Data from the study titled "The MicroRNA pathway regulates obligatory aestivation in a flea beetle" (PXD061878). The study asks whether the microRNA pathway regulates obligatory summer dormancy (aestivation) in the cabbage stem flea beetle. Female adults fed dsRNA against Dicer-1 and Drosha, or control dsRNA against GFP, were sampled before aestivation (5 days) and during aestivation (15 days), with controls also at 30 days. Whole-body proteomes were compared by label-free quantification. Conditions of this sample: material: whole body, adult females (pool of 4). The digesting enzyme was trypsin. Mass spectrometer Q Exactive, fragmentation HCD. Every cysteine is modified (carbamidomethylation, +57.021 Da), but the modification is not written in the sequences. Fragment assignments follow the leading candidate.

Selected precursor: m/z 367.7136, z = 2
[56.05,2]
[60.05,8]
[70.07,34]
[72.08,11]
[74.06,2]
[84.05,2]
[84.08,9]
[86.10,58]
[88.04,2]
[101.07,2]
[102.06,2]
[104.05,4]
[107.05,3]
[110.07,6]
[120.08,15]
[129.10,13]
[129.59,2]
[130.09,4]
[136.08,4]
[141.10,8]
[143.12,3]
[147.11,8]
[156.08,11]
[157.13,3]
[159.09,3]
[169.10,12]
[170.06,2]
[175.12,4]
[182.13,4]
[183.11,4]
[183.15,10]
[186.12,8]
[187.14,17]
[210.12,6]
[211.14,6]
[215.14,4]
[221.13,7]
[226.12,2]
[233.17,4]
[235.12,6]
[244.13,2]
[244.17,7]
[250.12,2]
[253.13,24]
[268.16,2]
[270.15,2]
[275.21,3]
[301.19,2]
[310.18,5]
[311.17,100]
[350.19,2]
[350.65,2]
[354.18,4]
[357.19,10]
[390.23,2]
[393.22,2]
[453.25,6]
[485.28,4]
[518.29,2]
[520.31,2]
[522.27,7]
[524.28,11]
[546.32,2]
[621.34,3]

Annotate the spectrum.
y1 (156.08) | y2 (253.13) | y3 (354.18) | y4 (453.25) | y5 (524.28) | y6 (621.34) | y6++ (311.17) | b2 (211.14) | y2-H2O (235.12) | a2 (183.15) | PA-CO internal (141.10) | PA internal (169.10) | PAV internal (268.16) | imm. P (70.07) | imm. V (72.08) | imm. T (74.06) | imm. L/I (86.10) | imm. H (110.07)

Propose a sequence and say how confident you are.
LPAVTPH
How sure: very strong, 99%

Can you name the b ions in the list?
b2.

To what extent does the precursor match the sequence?
Error +0.5 ppm vs. calculated m/z 367.7134.